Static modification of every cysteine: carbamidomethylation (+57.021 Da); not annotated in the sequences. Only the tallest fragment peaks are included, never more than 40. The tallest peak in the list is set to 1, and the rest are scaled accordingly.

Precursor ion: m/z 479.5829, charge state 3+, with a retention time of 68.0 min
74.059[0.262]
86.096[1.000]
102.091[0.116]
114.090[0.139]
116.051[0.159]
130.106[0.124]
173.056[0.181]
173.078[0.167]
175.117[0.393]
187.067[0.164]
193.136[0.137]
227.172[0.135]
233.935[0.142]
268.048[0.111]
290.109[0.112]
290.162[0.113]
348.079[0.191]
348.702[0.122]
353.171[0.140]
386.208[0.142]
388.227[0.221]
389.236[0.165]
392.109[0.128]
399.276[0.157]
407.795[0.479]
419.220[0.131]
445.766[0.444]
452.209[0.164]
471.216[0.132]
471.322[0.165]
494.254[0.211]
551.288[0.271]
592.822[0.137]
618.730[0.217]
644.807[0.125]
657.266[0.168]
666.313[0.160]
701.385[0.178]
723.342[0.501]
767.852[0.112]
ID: LDASLTLGDYVNR (prob. 0.90)
Modified residues: none; Mass error: -2.7 ppm; Share of listed intensity explained: 34%; Protein match: Poly(3-hydroxyalkanoate) polymerase subunit PhaC (phaC1, I3R7Z6); Stretches of unproven order: L1-L7, V11-N12
Ion assignments:
74.059: immonium T
86.096: immonium L/I
175.117: y_1
388.227: y_3
551.288: y_4
666.313: y_5
723.342: y_6

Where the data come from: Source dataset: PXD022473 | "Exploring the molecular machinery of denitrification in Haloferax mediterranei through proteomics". Source species: Haloferax mediterranei ATCC 33500. Recorded for this sample: strain: R-4 (ATCC 33500); material: membrane fraction (detergent micelles); genotype: wild type; treatment: anaerobic with 50 mM nitrate (denitrifying); time: 6 days anaerobic incubation; medium: 20% salt water with 0.5% yeast extract; extract: Triton X-100 solubilised membrane proteins; method: reversed-phase peptide LC, positive ESI QTOF, Auto MS/MS. Digest: trypsin. Method used for fragmentation: CID.